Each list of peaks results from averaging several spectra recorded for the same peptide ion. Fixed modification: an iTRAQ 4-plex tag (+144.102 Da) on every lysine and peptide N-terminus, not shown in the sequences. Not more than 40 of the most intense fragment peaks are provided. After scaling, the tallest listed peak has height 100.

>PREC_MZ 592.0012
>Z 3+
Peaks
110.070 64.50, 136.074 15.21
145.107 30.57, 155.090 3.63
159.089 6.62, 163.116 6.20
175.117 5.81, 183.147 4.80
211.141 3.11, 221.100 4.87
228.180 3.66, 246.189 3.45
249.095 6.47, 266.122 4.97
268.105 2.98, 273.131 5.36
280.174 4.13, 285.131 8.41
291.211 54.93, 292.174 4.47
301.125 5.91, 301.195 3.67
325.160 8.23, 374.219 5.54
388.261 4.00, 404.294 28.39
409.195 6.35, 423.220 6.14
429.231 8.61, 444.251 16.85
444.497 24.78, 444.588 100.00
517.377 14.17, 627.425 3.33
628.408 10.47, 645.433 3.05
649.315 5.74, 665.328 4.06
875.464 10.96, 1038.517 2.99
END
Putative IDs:
1. FHYGLTEHQLLK 0.99
Modifications: only the fixed ones
Elemental formula: C78[13C]6H128N20[15N]2O20
Calculated mass: 1772.9817 Da
Explained intensity: 53%
Protein match: Small ribosomal subunit protein uS4c (rps4, P56799)
Order not shown by the fragments: Y3-G4, L5-H8
Labelled peaks: {"y1": 291.211, "y2": 404.294, "y3": 517.377, "y4": 645.433, "b1": 292.174, "b2": 429.231, "b4": 649.315, "b4^2": 325.160, "y4-H2O": 627.425, "y4-NH3": 628.408, "b6-H2O^2": 423.220, "int. HQ": 266.122, "int. HY-CO": 273.131, "int. HY": 301.125, "imm H": 110.070, "imm Y": 136.074, "whole tag": 145.107}

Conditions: The sample was taken from Arabidopsis thaliana. Fragmentation technique: HCD.